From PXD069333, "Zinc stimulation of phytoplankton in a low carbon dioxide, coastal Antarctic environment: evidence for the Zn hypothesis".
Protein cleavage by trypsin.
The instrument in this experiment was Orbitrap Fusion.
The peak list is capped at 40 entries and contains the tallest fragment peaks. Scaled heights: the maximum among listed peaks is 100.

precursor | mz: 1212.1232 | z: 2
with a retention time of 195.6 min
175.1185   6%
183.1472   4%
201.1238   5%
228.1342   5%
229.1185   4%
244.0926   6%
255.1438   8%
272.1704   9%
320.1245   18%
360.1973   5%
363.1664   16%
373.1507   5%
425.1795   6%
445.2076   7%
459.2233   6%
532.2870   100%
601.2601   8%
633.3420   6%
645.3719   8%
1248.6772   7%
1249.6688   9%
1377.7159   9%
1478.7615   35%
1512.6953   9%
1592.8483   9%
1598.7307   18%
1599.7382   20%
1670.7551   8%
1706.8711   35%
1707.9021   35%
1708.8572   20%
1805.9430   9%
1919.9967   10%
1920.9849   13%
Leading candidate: not identified